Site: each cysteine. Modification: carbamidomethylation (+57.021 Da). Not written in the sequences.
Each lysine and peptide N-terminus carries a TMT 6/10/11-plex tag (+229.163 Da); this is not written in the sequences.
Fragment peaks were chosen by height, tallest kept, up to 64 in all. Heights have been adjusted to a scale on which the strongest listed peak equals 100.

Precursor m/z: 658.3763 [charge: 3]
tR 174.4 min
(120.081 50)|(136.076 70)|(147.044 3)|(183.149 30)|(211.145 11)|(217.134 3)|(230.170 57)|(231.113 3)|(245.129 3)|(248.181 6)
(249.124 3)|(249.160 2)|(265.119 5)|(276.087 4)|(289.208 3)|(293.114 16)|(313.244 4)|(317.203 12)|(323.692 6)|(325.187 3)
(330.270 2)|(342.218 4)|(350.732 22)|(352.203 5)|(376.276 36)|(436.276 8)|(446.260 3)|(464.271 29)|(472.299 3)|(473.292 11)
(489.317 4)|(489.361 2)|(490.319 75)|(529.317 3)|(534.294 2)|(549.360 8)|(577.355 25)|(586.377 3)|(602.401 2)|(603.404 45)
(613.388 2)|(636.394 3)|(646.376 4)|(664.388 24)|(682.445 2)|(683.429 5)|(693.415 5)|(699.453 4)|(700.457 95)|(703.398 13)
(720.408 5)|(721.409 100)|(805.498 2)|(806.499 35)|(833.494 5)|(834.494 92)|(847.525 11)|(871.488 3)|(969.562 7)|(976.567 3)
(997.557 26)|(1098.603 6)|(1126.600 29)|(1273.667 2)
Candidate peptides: {"SFLSGLYEFPLNK": "near certain, 99%"}
Calculated mass: 1972.1075 Da
Error: -0.2 ppm
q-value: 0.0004
Protein match: tRNA (adenine(58)-N(1))-methyltransferase non-catalytic subunit TRM6 (TRMT6, Q9UJA5)
Taxon: Homo sapiens
Measured neutral mass: 1972.107 Da
Residues whose order the peaks leave open: none
Peak annotations: 120.081 (imm. F), 136.076 (imm. Y), 183.149 (int(PL-28)), 211.145 (int(PL)), 217.134 (int(FP-28)), 230.170 (tag ion), 245.129 (int(FP)), 265.119 (int(YE-28)), 289.208 (a1), 293.114 (int(YE)), 317.203 (b1), 325.187 (int(PLN)), 342.218 (y4-17^2), 350.732 (y4^2), 376.276 (y1), 436.276 (a2), 446.260 (b2-18), 464.271 (b2), 473.292 (y2-17), 490.319 (y2), 549.360 (a3), 577.355 (b3), 586.377 (y3-17), 603.404 (y3), 636.394 (a4), 646.376 (b4-18), 664.388 (b4), 682.445 (y4-18), 683.429 (y4-17), 693.415 (a5), 700.457 (y4), 703.398 (b5-18), 721.409 (b5), 806.499 (a6), 834.494 (b6), 847.525 (y5), 969.562 (a7), 976.567 (y6), 997.557 (b7), 1098.603 (a8), 1126.600 (b8), 1273.667 (b9)

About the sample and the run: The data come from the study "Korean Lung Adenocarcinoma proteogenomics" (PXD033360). The sample originates from Homo sapiens. Proteogenomic study of lung adenocarcinoma in never-smokers lacking EGFR and ALK alterations, integrating genome, transcriptome and TMT-based proteome and phosphoproteome of tumors and adjacent normal tissue. Tumors were classified into proliferation, immune, angiogenesis and metabolism subgroups with distinct outcomes. Each run is one high-pH fraction of a TMT 10-plex set mixing several patients' samples. Recorded for this sample: material: lung tissue; clinical group: never-smoker lung adenocarcinoma without EGFR or ALK alteration; extract: tryptic peptides, high-pH reversed-phase fraction, global proteome; fraction: 2. The peptides result from digestion with trypsin. Acquisition details: instrument Q Exactive, fragmentation HCD.